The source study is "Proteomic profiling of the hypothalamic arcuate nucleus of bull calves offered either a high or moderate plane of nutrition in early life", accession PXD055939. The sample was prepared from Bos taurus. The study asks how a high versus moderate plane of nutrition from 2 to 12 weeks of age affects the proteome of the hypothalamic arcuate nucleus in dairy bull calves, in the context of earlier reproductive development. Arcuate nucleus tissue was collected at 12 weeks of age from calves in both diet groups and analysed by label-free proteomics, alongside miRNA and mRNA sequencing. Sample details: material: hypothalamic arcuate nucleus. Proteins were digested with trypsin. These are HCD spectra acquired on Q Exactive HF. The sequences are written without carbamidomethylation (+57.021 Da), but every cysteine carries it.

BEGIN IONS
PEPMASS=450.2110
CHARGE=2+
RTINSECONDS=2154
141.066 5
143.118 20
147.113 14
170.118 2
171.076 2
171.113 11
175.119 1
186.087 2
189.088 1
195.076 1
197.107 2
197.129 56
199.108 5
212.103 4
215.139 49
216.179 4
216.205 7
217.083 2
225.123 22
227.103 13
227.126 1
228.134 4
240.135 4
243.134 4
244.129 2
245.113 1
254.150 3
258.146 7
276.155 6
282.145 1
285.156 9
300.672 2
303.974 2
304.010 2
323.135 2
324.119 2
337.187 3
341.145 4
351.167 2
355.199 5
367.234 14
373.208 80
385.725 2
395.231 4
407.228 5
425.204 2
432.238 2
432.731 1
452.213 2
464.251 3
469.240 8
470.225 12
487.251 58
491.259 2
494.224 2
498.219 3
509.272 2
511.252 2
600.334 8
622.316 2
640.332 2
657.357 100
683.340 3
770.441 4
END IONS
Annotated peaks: 147.113 -> y1, 189.088 -> a2, 217.083 -> b2, 407.228 -> y3, 683.340 -> y5
Match: TDFEPYK (likely, 75%)
Probable co-eluting peptide: ELGLNPEK/2 at m/z 450.25, with 243.134 -> b2, 276.155 -> y2, 373.208 -> y3, 487.251 -> y4, 600.334 -> y5, 657.357 -> y6, 770.441 -> y7